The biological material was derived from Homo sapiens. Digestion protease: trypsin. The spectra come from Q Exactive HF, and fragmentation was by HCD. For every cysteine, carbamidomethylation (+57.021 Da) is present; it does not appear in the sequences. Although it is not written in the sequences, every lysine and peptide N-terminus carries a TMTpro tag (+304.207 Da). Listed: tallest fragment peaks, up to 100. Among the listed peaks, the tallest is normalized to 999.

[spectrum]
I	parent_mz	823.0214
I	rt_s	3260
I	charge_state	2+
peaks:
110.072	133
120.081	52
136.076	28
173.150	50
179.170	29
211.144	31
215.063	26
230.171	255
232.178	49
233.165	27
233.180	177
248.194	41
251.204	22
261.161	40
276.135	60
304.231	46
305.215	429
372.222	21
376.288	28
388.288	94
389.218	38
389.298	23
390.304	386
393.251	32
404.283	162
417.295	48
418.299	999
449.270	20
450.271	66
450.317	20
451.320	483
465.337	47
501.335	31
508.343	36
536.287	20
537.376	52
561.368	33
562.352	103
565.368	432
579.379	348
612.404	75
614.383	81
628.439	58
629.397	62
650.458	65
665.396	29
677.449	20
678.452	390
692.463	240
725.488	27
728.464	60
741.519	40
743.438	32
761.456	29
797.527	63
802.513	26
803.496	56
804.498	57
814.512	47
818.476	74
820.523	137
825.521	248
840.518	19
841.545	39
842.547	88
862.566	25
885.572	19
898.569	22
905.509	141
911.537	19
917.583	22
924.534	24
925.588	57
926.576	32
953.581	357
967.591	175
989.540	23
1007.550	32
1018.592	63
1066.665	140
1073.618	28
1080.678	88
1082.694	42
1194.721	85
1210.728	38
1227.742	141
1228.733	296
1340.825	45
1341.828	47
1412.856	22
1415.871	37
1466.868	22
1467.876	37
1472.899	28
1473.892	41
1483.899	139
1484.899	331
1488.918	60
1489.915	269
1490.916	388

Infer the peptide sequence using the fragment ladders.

The precursor's neutral mass is 1644.028 Da, given m/z 823.0214 and charge 2+.

Stepping through the y ions from the C-terminus, beginning from water plus a proton (19.018):
y1 451.320: +432.302 = K(+304.21)
y2 579.379: +128.059 = Q
y3 692.463: +113.084 = L/I
y4 820.523: +128.060 = Q
y5 967.591: +147.068 = F
y6 1080.678: +113.087 = L/I
y7 1227.742: +147.064 = F
The whole peptide (MH+) lies 417.29 above the last y ion, matching L/I with the terminal +304.21

b ions: N-terminus first, starting mass one proton (1.007):
b1 418.299: +417.292 = L/I with the terminal +304.21
b2 565.368: +147.069 = F
b3 678.452: +113.084 = L/I
b4 825.521: +147.069 = F
b5 953.581: +128.060 = Q
b6 1066.665: +113.084 = L/I
b7 1194.721: +128.056 = Q
From the end of the b ladder to the whole peptide (MH+, less water): 432.30 = K(+304.21)

The peptide comes out as LFLFQIQK, calculated mass 1644.026 Da. The steps do not tell L from I, so the letters chosen there are not shown by the ladders.

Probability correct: 0.99
Peaks accounted for:
120.08  imm(F)
233.17  internal FL-CO
261.16  internal FL
276.14  internal FQ
305.22  whole tag
389.22  internal LFQ
390.30  a1
418.30  b1
451.32  y1
536.29  internal FLFQ
537.38  a2
561.37  y2-H2O
562.35  y2-NH3
565.37  b2
579.38  y2
650.46  a3
678.45  b3
692.46  y3
797.53  a4
802.51  y4-H2O
803.50  y4-NH3
804.50  y4-NH3 isotope
814.51  precursor-NH3 2+
820.52  y4
825.52  b4
925.59  a5
953.58  b5
967.59  y5
1066.67  b6
1080.68  y6
1194.72  b7
1210.73  y7-NH3
1227.74  y7